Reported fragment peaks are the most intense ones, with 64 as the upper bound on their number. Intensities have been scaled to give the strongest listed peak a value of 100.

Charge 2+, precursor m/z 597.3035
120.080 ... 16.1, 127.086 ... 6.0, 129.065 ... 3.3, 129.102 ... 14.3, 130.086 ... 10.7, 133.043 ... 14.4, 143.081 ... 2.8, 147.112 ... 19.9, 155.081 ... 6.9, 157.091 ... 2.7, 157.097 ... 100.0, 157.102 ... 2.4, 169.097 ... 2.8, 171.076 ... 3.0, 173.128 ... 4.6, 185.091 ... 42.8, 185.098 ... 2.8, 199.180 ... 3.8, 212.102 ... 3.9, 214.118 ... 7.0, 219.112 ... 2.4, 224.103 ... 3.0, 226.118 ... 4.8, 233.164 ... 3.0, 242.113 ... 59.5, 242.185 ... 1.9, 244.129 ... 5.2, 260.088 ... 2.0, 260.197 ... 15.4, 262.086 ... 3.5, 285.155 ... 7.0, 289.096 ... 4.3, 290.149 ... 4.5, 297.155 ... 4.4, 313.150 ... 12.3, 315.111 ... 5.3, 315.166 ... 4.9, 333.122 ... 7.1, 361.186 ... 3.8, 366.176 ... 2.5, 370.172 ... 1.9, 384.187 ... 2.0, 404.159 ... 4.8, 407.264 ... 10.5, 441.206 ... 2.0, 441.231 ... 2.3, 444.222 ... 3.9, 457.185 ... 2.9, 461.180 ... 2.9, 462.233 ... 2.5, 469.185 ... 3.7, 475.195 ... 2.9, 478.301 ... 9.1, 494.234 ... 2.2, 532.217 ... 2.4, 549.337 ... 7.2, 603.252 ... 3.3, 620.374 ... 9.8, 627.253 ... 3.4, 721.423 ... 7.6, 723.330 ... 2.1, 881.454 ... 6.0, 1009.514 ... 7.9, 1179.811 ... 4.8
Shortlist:
* [Delta:H(2)C(2)]-SAGAC[Carbamidomethyl]TAAAFLK: 85%
* another sequence or form: 15%
Calculated monoisotopic mass: 1192.5910 Da
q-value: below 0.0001
Protein: Cytosol aminopeptidase (LAP3, P28838)
Measured neutral mass: 1192.592 Da
Order not fixed by the main ion series: S1-A2
Fragment matches: 120.080 is Imm-F, 129.065 is internal AG, 129.102 is y1-H2O, 130.086 is y1-NH3, 133.043 is Imm-C(cam), 143.081 is internal AA, 147.112 is y1, 157.097 is a2, 185.091 is b2, 214.118 is a3, 219.112 is internal AF, 224.103 is b3-H2O, 226.118 is internal TAA-H2O, 242.113 is b3, 242.185 is y2-H2O, 244.129 is internal TAA, 260.197 is y2, 262.086 is internal C[Carbamidomethyl]T, 285.155 is a4, 289.096 is internal GAC[Carbamidomethyl], 290.149 is internal AAF, 313.150 is b4, 315.111 is internal AC[Carbamidomethyl]T-H2O, 315.166 is internal TAAA, 333.122 is internal AC[Carbamidomethyl]T, 361.186 is internal AAAF, 404.159 is internal AC[Carbamidomethyl]TA, 407.264 is y3, 441.231 is y8^2, 478.301 is y4, 549.337 is y5, 620.374 is y6, 627.253 is b7-H2O, 721.423 is y7, 881.454 is y8, 1009.514 is y10

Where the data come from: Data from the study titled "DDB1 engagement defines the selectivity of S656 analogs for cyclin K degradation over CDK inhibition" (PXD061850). Species sampled: Homo sapiens. The study characterises S656, a molecular glue degrader that drives CRL4-dependent degradation of cyclin K, found in a phenotypic screen of primary acute myeloid leukemia specimens. Whole-proteome mass spectrometry compared OCI-AML5 cells treated for 5 hours with 8 µM S656 or DMSO vehicle in biological triplicate. Digest: trypsin. Instrument = Q Exactive HF; fragmentation = HCD.